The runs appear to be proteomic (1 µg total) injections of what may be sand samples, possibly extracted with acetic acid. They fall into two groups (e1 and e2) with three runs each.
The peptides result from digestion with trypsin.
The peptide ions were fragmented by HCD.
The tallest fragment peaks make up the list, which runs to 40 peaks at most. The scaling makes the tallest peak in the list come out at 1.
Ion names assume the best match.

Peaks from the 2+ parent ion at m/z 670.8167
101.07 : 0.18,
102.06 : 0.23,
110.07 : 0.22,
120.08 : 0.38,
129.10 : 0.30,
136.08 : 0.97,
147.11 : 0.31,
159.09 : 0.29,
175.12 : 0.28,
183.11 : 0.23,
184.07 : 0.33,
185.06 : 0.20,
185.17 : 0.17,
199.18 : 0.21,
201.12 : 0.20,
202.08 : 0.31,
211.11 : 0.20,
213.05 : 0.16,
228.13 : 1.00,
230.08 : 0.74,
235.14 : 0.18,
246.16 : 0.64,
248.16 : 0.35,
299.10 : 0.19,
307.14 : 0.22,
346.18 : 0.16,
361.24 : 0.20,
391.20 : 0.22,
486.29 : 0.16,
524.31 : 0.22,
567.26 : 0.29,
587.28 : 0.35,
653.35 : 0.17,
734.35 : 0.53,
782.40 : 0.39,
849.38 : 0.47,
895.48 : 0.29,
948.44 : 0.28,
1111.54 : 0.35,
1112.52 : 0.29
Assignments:
  102.06 immonium E
  129.10 y1-H2O
  136.08 immonium Y
  147.11 y1
  202.08 a2
  213.05 b2-NH3
  230.08 b2
  248.16 y2
  299.10 b3-H2O
  361.24 y3
  524.31 y4
  653.35 y5
  782.40 y6
  895.48 y7
Best match: NDSEIEEYLTK [99%]
Mods: none; Chemical formula: C57H89N13O24; Calculated mass: 1339.6143 Da; Share of listed intensity explained: 37%